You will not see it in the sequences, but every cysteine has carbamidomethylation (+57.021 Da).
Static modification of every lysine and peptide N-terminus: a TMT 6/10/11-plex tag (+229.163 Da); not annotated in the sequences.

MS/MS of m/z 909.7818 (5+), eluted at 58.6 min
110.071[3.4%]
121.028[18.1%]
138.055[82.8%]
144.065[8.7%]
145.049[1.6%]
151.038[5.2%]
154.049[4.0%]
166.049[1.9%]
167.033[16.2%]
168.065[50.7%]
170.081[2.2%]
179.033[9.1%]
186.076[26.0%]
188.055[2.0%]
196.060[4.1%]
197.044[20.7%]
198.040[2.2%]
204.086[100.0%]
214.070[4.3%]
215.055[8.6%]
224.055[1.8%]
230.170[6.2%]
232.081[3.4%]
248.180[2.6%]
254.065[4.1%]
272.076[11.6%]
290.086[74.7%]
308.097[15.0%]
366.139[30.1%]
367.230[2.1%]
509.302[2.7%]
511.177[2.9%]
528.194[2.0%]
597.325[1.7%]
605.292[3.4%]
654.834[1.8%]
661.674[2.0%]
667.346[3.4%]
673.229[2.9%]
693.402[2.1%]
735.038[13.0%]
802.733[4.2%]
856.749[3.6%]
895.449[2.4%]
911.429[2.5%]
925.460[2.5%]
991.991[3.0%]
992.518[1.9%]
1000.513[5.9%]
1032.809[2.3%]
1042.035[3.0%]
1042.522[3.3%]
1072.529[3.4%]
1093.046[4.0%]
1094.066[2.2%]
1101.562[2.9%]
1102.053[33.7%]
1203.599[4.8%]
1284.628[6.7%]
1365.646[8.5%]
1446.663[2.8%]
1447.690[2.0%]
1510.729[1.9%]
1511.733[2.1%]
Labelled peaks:
b1 +H	367.230
b3 +TE	597.325
b6 +QAE	925.460
b7 +F	1072.529
b8++ +H	605.292
b9++ +V	654.834
b11 +SD	1510.729
HexNAc fragment oxonium	138.055
HexNAc fragment oxonium	144.065
HexNAc-2H2O oxonium	168.065
HexNAc-H2O oxonium	186.076
HexNAc oxonium	204.086
NeuGc-H2O oxonium	290.086
NeuGc oxonium	308.097
HexHexNAc oxonium	366.139
Hex2HexNAc oxonium	528.194
Y0+++	667.346
Y1+++	735.038
Y2+++	802.733
Y3+++	856.749
Y0++	1000.513
Y1++	1102.053
Y2++	1203.599
Y3++	1284.628
Y4++	1365.646
Y5++	1446.663
imm(H)	110.071
cleaved tag	230.170
b11 iso1	1511.733
Candidate: HTEQAEFHVSDN[Glycan:HexNAc4Hex5NeuGc3]K isolated at M+1 - good
Molecular formula: C176[13C]8H289N29[15N]2O100; Matched intensity: 75%; Measured neutral mass: 4543.873 Da (M+1 peak); Residues whose order the peaks leave open: T2-E3, Q4-E6, S10-D11, N12-K13

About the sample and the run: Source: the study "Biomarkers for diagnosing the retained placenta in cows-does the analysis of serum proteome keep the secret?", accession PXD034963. Origin (species): Bos taurus. The study asked whether the serum proteome of dairy cows reveals biomarkers of retained placenta. Serum collected 12-24 h after calving from 9 cows with retained placenta and 6 with physiologic puerperium was compared by TMT-labelled LC-MS/MS, with each run holding five samples plus a pooled internal standard. Recorded for this sample: material: serum; time: 12-24 h after calving; mixed groups: retained placenta and physiologic puerperium samples plus pooled internal standard. Proteins were digested with trypsin. Spectra were acquired on Q Exactive.